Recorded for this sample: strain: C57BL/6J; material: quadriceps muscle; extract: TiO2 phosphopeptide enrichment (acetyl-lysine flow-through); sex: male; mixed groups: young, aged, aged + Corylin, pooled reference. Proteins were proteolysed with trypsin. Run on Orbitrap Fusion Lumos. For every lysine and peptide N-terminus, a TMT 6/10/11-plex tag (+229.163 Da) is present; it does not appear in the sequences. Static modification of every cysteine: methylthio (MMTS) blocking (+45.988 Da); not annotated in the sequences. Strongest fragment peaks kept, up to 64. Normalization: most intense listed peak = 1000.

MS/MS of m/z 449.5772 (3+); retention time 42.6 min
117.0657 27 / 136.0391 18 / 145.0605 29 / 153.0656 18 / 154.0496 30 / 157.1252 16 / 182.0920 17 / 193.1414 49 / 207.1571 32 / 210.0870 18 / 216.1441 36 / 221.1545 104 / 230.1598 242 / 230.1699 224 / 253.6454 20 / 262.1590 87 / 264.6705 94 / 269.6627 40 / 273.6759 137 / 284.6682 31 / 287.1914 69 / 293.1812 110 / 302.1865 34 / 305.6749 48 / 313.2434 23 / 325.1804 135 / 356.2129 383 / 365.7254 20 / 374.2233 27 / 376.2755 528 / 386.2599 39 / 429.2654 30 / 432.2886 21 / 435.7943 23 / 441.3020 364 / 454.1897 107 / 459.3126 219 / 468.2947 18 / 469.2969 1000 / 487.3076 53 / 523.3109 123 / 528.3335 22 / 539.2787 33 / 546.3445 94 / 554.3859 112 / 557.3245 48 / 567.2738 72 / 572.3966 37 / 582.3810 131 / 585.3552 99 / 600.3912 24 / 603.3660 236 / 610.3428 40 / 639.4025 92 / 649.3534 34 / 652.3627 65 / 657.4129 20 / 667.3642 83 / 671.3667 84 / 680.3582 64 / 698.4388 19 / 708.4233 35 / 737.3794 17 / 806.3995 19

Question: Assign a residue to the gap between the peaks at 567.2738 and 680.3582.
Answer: The residue matching the gap of 113.0844 is leucine or isoleucine (L/I), residue mass 113.0841.

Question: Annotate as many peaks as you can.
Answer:
y1 +K 376.2755
y2 +M(ox) 523.3109
y2++ 262.1590
y3 +S 610.3428
y3++ 305.6749
y4 +G 667.3642
b1 +G 287.1914
b2 +S(ph) 454.1897
b3 +L 567.2738
b4 +L 680.3582
b5 +G 737.3794
y2-CH4SO 459.3126
y2-CH4SO++ 230.1598
y2-NH3++ 253.6454
y3-CH4SO 546.3445
y3-CH4SO++ 273.6759
y4-CH4SO 603.3660
y4-H2O 649.3534
y4-H2O++ 325.1804
b2-H3PO4 356.2129
b3-H3PO4 469.2969
b4-H3PO4 582.3810
b5-H3PO4 639.4025
b6-H2O 806.3995
a3 539.2787
a4 652.3627
int. GS-CO 117.0657
int. GS 145.0605
intact tag 230.1699

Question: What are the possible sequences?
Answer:
* GS(ph)LLGSM(ox)K (prob. 99%)

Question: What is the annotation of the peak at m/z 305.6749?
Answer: The peak at m/z 305.6749 is y3++: the last 3 residues (SMK), charge 2+.